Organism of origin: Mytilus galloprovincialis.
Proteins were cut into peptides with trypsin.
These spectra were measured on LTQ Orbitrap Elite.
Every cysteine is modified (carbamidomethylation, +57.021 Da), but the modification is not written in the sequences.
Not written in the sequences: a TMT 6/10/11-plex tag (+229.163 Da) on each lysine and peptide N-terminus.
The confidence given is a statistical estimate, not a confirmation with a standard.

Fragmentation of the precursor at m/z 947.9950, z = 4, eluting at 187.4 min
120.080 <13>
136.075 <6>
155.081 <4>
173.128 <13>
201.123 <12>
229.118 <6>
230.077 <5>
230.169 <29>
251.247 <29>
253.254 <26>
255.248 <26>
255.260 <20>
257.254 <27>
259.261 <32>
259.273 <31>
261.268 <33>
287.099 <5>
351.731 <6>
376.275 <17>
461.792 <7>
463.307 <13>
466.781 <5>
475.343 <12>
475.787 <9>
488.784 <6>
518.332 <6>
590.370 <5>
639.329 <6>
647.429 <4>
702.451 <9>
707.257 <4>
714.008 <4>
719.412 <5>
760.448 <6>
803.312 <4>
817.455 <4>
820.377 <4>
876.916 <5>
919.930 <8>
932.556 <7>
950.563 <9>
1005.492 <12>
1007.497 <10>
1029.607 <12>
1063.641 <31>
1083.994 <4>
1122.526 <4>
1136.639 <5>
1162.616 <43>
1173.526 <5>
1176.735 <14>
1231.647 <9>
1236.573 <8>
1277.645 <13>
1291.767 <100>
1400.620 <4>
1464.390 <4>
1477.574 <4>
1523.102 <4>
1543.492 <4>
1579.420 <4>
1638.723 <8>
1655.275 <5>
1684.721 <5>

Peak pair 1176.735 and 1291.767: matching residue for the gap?
The gap comes to 115.032. The residue that fits is aspartate (D), residue mass 115.027.

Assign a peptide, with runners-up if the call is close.
KDFTLLDINDGFLSLMDDN[Deamidated]GETREDVK
Confidence: high
Other candidates: nothing close

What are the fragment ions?
376.275 (y1), 475.343 (y2), 590.370 (y3), 719.412 (y4), 488.784 (y6^2+), 1162.616 (y8), 1277.645 (y9), 639.329 (y9^2+), 1638.723 (y12), 919.930 (y14^2+), 702.451 (b2), 351.731 (b2^2+), 950.563 (b4), 475.787 (b4^2+), 1063.641 (b5), 1176.735 (b6), 1291.767 (b7), 817.455 (b10^2+), 932.556 (b4-H2O), 466.781 (b4-H2O^2+), 173.128 (int LS-CO), 201.123 (int LS), 229.118 (int LD), 230.077 (int ND), 287.099 (int NDG), 120.080 (imm F), 230.169 (whole tag)

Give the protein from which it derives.
Translation initiation factor 5A (MGAL_10B070807, A0A8B6BUC5), residues 90 to 116.

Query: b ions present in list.
b2, b4, b5, b6, b7 and b10.

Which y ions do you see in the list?
y1, y2, y3, y4, y6, y8, y9, y12 and y14.